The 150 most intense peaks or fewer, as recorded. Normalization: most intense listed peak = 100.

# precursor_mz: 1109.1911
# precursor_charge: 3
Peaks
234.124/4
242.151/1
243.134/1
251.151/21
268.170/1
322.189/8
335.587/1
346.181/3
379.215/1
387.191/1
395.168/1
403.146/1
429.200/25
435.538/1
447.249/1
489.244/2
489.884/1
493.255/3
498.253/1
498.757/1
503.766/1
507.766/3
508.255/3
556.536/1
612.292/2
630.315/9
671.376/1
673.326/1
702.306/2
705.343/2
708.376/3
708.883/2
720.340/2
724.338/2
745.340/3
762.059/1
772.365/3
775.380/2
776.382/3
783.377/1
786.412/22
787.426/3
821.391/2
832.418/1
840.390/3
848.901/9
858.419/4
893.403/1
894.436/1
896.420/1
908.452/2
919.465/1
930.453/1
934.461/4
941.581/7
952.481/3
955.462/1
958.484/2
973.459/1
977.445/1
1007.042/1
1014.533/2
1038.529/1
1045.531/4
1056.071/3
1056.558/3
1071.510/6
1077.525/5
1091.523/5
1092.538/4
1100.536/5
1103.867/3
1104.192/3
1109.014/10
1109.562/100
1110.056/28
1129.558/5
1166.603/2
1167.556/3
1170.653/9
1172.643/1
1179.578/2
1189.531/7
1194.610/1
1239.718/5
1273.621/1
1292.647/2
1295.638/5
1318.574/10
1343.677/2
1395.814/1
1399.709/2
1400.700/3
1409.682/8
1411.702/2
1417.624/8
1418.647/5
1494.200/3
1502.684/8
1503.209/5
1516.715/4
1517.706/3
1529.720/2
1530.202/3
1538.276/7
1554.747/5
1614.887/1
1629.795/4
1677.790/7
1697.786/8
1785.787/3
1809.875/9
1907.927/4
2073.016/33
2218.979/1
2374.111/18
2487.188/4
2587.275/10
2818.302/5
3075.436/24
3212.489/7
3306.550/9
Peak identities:
* 786.412 = y6
* 1014.533 = y8
* 507.766 = y8^2+
* 1129.558 = y9
* 673.326 = y11^2+
* 2073.016 = y18
* 2374.111 = y21
* 2487.188 = y22
* 2818.302 = y25
* 1409.682 = y25^2+
* 1502.684 = y27^2+
* 3075.436 = y28
* 3212.489 = y29
* 251.151 = b2
* 322.189 = b3
* 379.215 = b4
* 508.255 = b5
* 952.481 = b9
* 243.134 = y4-NH3^2+
* 498.757 = y8-H2O^2+
* 1494.200 = y27-NH3^2+
* 1529.720 = y28-NH3^2+
* 720.340 = b7-H2O
* 821.391 = b8-H2O
* 934.461 = b9-H2O
* 395.168 = int(HAGE)
* 403.146 = int(EN[Deamidated]GT)
Peptide call: LHAGETETIGEN[Deamidated]GTEIVVETDDIDHFGNRR (0.80)
Precursor neutral mass: 3324.551 Da

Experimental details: The biological material was derived from Streptomyces rimosus subsp. rimosus. The enzyme used for digestion was trypsin. The data come from Q Exactive HF. Processing: isotope clusters collapsed and converted to charge 1; other peaks left as measured.